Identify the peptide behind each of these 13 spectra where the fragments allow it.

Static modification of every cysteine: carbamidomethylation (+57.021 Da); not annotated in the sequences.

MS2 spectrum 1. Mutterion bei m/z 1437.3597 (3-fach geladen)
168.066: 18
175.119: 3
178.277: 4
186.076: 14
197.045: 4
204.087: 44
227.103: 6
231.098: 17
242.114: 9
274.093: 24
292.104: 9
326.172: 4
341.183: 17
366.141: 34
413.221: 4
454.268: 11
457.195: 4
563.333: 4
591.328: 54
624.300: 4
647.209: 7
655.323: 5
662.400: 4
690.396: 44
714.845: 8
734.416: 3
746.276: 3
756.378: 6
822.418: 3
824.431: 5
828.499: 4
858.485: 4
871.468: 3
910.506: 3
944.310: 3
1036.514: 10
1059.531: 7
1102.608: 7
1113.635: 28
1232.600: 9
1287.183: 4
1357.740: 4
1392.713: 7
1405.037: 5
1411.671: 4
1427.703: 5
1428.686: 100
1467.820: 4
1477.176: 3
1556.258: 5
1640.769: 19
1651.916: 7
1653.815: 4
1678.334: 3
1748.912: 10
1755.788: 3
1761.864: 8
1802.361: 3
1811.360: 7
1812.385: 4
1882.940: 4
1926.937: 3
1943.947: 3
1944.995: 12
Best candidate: no peptide assigned
Measured neutral mass: 4309.057 Da

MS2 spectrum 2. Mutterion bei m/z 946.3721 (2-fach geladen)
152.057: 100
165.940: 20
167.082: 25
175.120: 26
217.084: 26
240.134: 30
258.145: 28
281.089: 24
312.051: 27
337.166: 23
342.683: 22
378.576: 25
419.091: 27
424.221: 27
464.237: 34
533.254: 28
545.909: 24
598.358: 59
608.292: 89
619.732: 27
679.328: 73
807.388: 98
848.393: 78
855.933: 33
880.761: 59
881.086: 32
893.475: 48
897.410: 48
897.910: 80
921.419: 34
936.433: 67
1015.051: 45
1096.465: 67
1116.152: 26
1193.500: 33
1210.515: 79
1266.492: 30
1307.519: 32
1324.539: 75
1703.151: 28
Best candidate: no confident match
Measured neutral mass: 1890.730 Da

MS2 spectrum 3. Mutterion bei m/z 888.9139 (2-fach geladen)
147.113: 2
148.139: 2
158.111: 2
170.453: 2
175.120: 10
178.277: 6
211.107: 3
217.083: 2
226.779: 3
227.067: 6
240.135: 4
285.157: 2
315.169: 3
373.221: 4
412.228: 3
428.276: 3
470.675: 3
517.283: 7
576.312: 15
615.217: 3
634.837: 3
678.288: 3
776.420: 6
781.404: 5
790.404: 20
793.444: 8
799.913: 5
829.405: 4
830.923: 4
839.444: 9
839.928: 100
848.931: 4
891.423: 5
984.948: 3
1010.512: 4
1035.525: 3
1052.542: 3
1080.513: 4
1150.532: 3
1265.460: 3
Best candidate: no peptide assigned
Measured neutral mass: 1775.813 Da

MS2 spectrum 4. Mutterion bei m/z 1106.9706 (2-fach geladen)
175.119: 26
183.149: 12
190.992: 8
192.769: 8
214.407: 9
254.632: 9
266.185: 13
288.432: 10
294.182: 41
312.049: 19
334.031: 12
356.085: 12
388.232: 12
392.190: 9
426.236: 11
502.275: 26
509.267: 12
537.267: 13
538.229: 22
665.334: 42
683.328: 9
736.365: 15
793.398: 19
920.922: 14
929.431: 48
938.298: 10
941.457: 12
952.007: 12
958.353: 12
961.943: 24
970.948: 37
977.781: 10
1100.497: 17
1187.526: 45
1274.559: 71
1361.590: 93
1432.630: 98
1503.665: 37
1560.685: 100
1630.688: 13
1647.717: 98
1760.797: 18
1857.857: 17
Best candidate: SST(+79.97)PLSGAASSSCFQYNNVR (confidence 60%); or S(+79.97)STPLSGAASSSCFQYNNVR (confidence 20%); or SS(+79.97)TPLSGAASSSCFQYNNVR (confidence 15%)
Same sequence; the site is what is uncertain.
Measured neutral mass: 2211.927 Da
Fragment ions (best match):
175.119  y1
356.085  b3
388.232  y3
426.236  internal-PLSGA
502.275  y4
665.334  y5
793.398  y6
920.922  y17-NH3 2+
929.431  y17 2+
970.948  y18-H3PO4 2+
1100.497  y8
1187.526  y9
1274.559  y10
1361.590  y11
1432.630  y12
1503.665  y13
1560.685  y14
1630.688  y15-NH3
1647.717  y15
1760.797  y16
1857.857  y17

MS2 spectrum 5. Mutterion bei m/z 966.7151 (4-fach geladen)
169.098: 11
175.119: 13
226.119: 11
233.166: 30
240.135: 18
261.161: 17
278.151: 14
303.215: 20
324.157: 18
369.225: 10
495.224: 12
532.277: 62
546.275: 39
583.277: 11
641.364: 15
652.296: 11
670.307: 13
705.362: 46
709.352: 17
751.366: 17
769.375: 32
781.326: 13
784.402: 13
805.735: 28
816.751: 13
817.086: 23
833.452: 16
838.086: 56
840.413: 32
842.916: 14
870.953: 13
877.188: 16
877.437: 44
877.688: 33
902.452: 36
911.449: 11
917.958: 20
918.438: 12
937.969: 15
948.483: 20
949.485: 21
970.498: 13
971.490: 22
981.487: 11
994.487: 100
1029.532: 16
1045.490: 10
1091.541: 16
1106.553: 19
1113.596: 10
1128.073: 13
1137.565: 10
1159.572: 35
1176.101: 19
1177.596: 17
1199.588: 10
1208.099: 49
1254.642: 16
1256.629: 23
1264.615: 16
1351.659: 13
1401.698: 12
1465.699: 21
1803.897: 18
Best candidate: none found
Measured neutral mass: 3862.831 Da

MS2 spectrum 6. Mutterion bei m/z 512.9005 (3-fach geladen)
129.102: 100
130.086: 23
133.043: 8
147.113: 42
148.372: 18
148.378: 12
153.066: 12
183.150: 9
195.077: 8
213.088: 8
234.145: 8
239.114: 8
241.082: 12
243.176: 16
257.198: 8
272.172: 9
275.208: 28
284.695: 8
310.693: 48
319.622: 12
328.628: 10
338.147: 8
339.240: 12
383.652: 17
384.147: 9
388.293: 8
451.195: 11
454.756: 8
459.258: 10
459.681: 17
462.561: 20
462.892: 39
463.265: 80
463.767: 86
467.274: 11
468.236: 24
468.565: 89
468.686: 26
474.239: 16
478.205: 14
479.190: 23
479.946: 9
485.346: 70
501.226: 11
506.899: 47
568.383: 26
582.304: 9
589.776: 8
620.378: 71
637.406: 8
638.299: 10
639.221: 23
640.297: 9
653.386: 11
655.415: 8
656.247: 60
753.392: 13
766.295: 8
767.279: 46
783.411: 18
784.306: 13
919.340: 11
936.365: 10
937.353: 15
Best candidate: QETHCQST(+79.97)PLKK (confidence 95%)
Formula: C60H102N19O24PS
Theoretical neutral mass: 1535.6803 Da
Bonds covered: 8 of 11
Measured neutral mass: 1535.680 Da
Fragment ions:
129.102  y1-H2O
130.086  y1-NH3
133.043  imm C(cam)
147.113  y1
241.082  b2-NH3
243.176  y4 2+
257.198  y2-H2O
275.208  y2
284.695  y5-H3PO4 2+
319.622  b5-H2O 2+
328.628  b5 2+
339.240  internal-PLK
383.652  b6-H2O 2+
384.147  b6-NH3 2+
388.293  y3
478.205  b4-H2O
479.190  b4-NH3
485.346  y4
506.899  parent-H2O 3+
568.383  y5-H3PO4
589.776  y9 2+
639.221  b5-NH3
640.297  y10 2+
655.415  y6-H3PO4
656.247  b5
753.392  y6
766.295  b6-H2O
767.279  b6-NH3
784.306  b6

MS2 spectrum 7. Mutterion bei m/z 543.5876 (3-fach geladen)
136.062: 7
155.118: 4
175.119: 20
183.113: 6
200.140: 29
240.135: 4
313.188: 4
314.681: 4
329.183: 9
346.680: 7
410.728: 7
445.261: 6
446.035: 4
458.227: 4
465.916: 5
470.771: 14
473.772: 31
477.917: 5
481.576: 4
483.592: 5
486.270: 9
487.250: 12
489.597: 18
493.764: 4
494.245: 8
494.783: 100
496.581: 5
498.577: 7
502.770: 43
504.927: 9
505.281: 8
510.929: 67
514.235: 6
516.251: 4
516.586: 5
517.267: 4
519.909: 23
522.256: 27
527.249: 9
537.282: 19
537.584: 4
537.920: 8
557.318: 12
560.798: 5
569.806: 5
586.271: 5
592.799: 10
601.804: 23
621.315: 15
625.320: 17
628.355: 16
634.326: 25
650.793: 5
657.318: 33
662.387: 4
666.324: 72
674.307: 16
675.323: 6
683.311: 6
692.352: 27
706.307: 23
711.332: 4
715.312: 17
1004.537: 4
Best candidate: AKEES(+79.97)PSKAGM(+15.99)NKR (confidence 99%)
Formula: C62H110N21O26PS
Theoretical neutral mass: 1627.7389 Da
Bonds covered: 9 of 13
Measured neutral mass: 1627.741 Da
Fragment ions:
175.119  y1
183.113  b2-NH3
200.140  b2
313.188  internal-PSK
314.681  y6-CH4SO 2+
329.183  b3
346.680  y6 2+
410.728  y7 2+
458.227  b4
470.771  y9-CH4SO 2+
493.764  y9-H2O 2+
502.770  y9 2+
510.929  parent-H3PO4 3+
519.909  y13 3+
522.256  parent-CH4SO 3+
527.249  b5-H3PO4
537.282  y10-H3PO4 2+
537.584  parent-H2O 3+
537.920  parent-H2O 3+ M+1
557.318  y5-CH4SO
586.271  y10 2+
601.804  y11-H3PO4 2+
621.315  y5
628.355  y6-CH4SO
650.793  y11 2+
666.324  y12-H3PO4 2+
675.323  y6-NH3
683.311  y12-CH4SO 2+
692.352  y6
706.307  y12-H2O 2+
711.332  b7-H3PO4
715.312  y12 2+
1004.537  y9

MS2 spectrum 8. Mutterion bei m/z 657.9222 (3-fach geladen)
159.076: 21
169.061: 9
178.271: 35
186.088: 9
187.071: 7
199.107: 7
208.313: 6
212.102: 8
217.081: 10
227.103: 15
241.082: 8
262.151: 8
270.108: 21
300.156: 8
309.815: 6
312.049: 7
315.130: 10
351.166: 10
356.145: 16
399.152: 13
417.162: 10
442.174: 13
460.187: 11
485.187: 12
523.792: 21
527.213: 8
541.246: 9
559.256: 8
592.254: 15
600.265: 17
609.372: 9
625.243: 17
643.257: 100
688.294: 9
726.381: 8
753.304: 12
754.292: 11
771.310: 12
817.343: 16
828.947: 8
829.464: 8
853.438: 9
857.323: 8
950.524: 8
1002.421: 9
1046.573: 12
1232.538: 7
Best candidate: EGLCVEEGQTQPEEES(+79.97)A (confidence 95%)
Formula: C75H119N20O38PS
Theoretical neutral mass: 1970.7452 Da
Bonds covered: 7 of 16
Measured neutral mass: 1970.745 Da
Fragment ions:
159.076  a2
169.061  b2-H2O
186.088  internal-GQ
187.071  b2
199.107  internal-PE-CO
227.103  internal-PE
300.156  b3
315.130  internal-EGQ
356.145  internal-PEE
417.162  y4-H3PO4
442.174  b4-H2O
460.187  b4
485.187  internal-PEEE
541.246  b5-H2O
559.256  b5
643.257  y6-H3PO4
688.294  b6
771.310  y7-H3PO4
817.343  b7
1002.421  b9

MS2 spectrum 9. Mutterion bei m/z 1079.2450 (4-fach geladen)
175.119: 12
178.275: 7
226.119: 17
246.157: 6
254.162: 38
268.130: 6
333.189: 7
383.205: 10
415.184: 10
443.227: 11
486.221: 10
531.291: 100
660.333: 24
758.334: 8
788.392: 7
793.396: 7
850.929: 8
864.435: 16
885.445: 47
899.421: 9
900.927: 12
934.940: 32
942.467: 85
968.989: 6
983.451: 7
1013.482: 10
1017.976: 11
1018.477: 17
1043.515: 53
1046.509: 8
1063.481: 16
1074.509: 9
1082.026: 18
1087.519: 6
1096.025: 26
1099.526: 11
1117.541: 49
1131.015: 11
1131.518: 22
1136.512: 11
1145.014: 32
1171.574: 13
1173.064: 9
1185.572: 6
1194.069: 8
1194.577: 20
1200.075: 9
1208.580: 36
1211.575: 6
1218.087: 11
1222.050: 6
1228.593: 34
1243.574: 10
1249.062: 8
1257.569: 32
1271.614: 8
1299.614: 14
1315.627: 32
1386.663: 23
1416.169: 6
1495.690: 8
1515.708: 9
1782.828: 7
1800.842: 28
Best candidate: RPEGPGAQAPSS(+79.97)PRVTEAPCYPGAPSTEASGQTGPQEPTSAR (confidence 85%); or RPEGPGAQAPS(+79.97)SPRVTEAPCYPGAPSTEASGQTGPQEPTSAR (confidence 15%)
Same sequence; the site is what is uncertain.
Formula: C176H278N55O68PS
Theoretical neutral mass: 4312.9445 Da
Bonds covered: 24 of 41
Measured neutral mass: 4312.951 Da
Fragment ions (best match):
175.119  y1
226.119  internal-PQ
246.157  y2
254.162  b2
333.189  y3
383.205  b3
415.184  internal-PSTE
443.227  y8 2+
486.221  internal-PSTEA
531.291  y5
660.333  y6
788.392  y7
793.396  b8
864.435  b9
885.445  y8
899.421  b17 2+
900.927  y18 2+
934.940  b18 2+
942.467  y9
1013.482  y21 2+
1043.515  y10
1063.481  b20 2+
1096.025  b21-H3PO4 2+
1117.541  b12-H3PO4
1145.014  b21 2+
1171.574  y11
1173.064  b23-H3PO4 2+
1208.580  b24-H3PO4 2+
1211.575  y12-NH3
1222.050  b23 2+
1228.593  y12
1249.062  b24-NH3 2+
1257.569  b24 2+
1315.627  y13
1386.663  y14
1515.708  y15
1782.828  y18-H2O
1800.842  y18

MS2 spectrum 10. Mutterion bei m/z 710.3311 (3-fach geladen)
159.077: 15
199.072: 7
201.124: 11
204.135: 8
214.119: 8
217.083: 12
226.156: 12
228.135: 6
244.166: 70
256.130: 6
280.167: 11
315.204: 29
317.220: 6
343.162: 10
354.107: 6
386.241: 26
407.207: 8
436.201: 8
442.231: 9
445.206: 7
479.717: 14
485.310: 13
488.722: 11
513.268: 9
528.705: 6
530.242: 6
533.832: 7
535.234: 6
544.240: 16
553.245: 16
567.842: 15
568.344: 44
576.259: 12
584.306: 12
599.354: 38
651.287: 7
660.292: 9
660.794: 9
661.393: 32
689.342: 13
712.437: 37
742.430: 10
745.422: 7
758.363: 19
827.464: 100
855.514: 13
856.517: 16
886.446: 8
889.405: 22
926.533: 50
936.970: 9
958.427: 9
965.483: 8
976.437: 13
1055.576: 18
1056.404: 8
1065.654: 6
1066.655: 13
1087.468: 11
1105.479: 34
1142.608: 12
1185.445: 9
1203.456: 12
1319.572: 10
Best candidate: TGTCRIS(+79.97)MSEVDLNVAAPK (confidence 99%)
Formula: C84H146N25O33PS2
Theoretical neutral mass: 2127.9694 Da
Bonds covered: 13 of 18
Measured neutral mass: 2127.971 Da
Fragment ions:
159.077  b2
199.072  internal-SE-H2O
214.119  internal-NV
217.083  internal-SE
226.156  y2-H2O
228.135  internal-LN
244.166  y2
315.204  y3
343.162  internal-DLN
386.241  y4
442.231  internal-VDLN
445.206  b8-H3PO4 2+
485.310  y5
488.722  b9-H3PO4 2+
528.705  b9-H2O 2+
553.245  b10-H3PO4 2+
576.259  b5
599.354  y6
660.292  b12-H3PO4 2+
660.794  b12-H3PO4 2+ M+1
689.342  b6
712.437  y7
758.363  b7-H3PO4
827.464  y8
886.446  y16-H3PO4 2+
889.405  b8-H3PO4
926.533  y9
936.970  y17-H3PO4 2+
965.483  y18-H3PO4 2+
976.437  b9-H3PO4
1055.576  y10
1056.404  b9-H2O
1105.479  b10-H3PO4
1142.608  y11
1185.445  b10-H2O
1203.456  b10
1319.572  b12-H3PO4

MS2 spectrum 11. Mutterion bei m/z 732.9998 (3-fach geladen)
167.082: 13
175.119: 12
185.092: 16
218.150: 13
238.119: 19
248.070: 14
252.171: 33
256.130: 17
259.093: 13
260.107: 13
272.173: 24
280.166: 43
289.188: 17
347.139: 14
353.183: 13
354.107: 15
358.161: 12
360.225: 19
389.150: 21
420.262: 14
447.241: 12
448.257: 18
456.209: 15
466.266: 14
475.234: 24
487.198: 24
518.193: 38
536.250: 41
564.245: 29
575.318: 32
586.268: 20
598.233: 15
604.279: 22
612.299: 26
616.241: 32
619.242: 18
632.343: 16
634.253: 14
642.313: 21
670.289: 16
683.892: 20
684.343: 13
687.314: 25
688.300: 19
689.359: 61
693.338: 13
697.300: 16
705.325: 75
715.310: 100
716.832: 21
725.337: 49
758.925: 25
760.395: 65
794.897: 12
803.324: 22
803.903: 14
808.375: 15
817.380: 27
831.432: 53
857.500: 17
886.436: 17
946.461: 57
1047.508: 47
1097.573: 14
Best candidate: VSS(+79.97)PLPSPSAM(+15.99)TDAANSQAAAK (confidence 80%); or VS(+79.97)SPLPSPSAM(+15.99)TDAANSQAAAK (confidence 15%)
Same sequence; the site is what is uncertain.
Measured neutral mass: 2195.978 Da
Fragment ions (best match):
218.150  y2
256.130  b3-H3PO4
289.188  y3
353.183  b4-H3PO4
354.107  b3
360.225  y4
466.266  b5-H3PO4
536.250  a5
564.245  b5
575.318  y6
619.242  internal-PSAM(+15.99)TD
689.359  y7
693.338  y15-CH4SO 2+
725.337  y15 2+
760.395  y8
808.375  y17-H2O 2+
817.380  y17 2+
831.432  y9
946.461  y10
1047.508  y11

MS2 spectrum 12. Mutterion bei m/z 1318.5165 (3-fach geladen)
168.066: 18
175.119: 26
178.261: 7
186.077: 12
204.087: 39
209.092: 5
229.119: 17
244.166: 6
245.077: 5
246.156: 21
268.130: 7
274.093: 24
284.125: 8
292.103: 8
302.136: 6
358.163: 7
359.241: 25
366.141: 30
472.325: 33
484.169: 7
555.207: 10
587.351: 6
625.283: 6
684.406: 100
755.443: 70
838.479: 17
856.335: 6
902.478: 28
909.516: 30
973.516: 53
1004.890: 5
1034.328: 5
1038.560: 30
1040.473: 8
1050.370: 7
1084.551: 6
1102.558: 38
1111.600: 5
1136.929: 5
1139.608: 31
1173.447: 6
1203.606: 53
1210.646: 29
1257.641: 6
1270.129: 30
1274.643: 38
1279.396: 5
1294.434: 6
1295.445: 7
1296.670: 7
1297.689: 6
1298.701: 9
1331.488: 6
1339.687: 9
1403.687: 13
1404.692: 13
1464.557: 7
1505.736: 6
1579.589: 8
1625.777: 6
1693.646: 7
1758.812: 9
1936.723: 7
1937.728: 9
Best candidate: IDEPSTPYHSM(+15.99)MGDDEDACS(+79.97)DTEATEAM(+15.99)APDILAR (confidence 40%); or IDEPSTPYHSMM(+15.99)GDDEDACS(+79.97)DTEATEAM(+15.99)APDILAR (confidence 40%); or IDEPSTPYHS(+79.97)MM(+15.99)GDDEDACSDTEATEAM(+15.99)APDILAR (confidence 10%)
Same sequence; the site is what is uncertain.
Measured neutral mass: 3952.528 Da
Fragment ions (best match):
175.119  y1
229.119  b2
245.077  internal-DE
246.156  y2
284.125  internal-APD
302.136  internal-TEA
358.163  b3
359.241  y3
472.325  y4
587.351  y5
625.283  b6-H2O
684.406  y6
755.443  y7
838.479  y8-CH4SO
902.478  y8
909.516  y9-CH4SO
973.516  y9
1038.560  y10-CH4SO
1040.473  b9
1084.551  y10-H2O
1102.558  y10
1139.608  y11-CH4SO
1203.606  y11
1210.646  y12-CH4SO
1274.643  y12
1339.687  y13-CH4SO
1403.687  y13
1404.692  y13 M+1
1936.723  b17
1937.728  b17 M+1

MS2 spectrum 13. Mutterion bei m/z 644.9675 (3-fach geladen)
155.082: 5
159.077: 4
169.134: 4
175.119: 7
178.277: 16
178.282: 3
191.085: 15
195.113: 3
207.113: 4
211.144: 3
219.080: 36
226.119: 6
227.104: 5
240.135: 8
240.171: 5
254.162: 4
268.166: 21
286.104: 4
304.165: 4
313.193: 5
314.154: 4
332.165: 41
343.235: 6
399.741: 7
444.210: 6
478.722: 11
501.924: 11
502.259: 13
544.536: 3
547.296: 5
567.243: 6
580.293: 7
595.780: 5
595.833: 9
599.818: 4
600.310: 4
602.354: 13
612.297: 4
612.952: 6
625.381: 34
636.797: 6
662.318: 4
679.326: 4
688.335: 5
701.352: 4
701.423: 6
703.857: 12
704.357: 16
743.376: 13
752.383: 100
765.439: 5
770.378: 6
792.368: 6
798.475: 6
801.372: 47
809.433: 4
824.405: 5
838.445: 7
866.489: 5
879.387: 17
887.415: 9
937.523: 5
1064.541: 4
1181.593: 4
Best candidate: M(+15.99)ALPPQEDATAS(+79.97)PPRQK (confidence 99%)
Formula: C78H130N23O30PS
Theoretical neutral mass: 1931.8812 Da
Bonds covered: 3 of 16
Measured neutral mass: 1931.881 Da
Fragment ions:
155.082  b2-CH4SO
191.085  a2
195.113  internal-PP
211.144  internal-LP
219.080  b2
226.119  internal-PQ
254.162  internal-PR
268.166  b3-CH4SO
313.193  y5 2+
314.154  b3-H2O
332.165  b3
567.243  internal-PPQED
625.381  y5
703.857  y13-H3PO4 2+
704.357  y13-H3PO4 2+ M+1
752.383  y14-H3PO4 2+
765.439  y7-H3PO4
801.372  y14 2+
866.489  y8-H3PO4
937.523  y9-H3PO4
1181.593  y11-H3PO4

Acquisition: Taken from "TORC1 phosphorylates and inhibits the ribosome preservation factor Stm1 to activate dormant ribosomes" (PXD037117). The study covers Saccharomyces cerevisiae and Homo sapiens. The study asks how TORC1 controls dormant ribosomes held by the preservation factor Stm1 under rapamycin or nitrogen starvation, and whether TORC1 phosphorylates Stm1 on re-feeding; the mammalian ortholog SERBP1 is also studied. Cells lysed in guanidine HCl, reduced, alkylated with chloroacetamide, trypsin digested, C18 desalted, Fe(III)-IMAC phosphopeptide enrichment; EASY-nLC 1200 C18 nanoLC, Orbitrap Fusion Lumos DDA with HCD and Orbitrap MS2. For these measurements the instrument was Orbitrap Fusion Lumos.